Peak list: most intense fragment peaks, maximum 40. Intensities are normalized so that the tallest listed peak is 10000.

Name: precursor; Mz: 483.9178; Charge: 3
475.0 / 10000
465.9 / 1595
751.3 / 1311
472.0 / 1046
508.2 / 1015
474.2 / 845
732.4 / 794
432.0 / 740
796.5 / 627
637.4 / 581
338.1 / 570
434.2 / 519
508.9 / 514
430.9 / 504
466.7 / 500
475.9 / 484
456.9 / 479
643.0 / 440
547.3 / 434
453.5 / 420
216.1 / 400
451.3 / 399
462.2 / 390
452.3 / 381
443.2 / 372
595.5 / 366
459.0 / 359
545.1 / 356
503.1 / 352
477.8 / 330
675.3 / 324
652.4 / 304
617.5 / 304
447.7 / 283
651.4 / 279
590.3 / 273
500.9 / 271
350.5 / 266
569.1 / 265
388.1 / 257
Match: VGQM[+15.9949]ASQGQLSTVK 0.99
Modified residues: oxidation on M4 | Calculated monoisotopic mass: 1448.7293 Da | Intensity explained: 16% | Bond coverage: 7 of 13 | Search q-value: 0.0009 | Measured neutral mass: 1448.732 Da
Fragment ions:
430.9  y8++
432.0  b4
434.2  y4
474.2  y9++
503.1  b5
547.3  y5
590.3  b6
675.3  y6
732.4  y7

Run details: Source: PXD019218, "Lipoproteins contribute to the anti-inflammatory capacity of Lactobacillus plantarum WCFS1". Organism(s): Lactiplantibacillus plantarum WCFS1. The peptides result from digestion with trypsin. Fragmentation: CID; instrument: LTQ Orbitrap. Fragment m/z values are accurate only to about 0.5.